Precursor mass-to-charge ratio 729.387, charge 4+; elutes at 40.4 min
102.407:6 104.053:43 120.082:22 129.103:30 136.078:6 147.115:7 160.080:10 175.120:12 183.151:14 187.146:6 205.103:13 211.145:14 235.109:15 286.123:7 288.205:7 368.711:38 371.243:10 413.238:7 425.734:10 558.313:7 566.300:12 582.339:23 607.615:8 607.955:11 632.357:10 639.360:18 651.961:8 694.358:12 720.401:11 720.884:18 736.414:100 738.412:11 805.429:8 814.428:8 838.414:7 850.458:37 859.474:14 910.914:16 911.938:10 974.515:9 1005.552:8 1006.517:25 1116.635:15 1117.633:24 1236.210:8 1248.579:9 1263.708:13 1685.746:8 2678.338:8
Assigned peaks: 104.053 Imm-M | 120.082 Imm-F | 136.078 Imm-Y | 175.120 y1 | 183.151 internal PL-28 | 205.103 a2 | 211.145 internal PL | 286.123 b3-18 | 368.711 y7^2 | 371.243 y3 | 425.734 y8^2 | 582.339 y5 | 632.357 b11^2 | 639.360 y6 | 736.414 y7 | 850.458 y8 | 1116.635 b10 | 1263.708 b11
Possible sequences: {"MTAGYIRPLIFIGSGEAMGVNPGPNPVR": "90%"}
Monoisotopic mass: 2913.4993 Da; Explained intensity: 53%; Backbone bonds with an ion: 8 of 27; Measured neutral mass: 2913.519 Da; Stretches of unproven order: M1-I10, I12-V20, P24-N25, P26-V27

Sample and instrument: Conditions of this sample: material: cells; genotype: wild type; treatment: electron donor: methanol; dose: 20 mM; medium: sulfate basal medium with cobalt and vitamin B12; time: mid-exponential phase. Protein cleavage by trypsin. The instrument in this experiment was Orbitrap Exploris 480; ions were fragmented by HCD.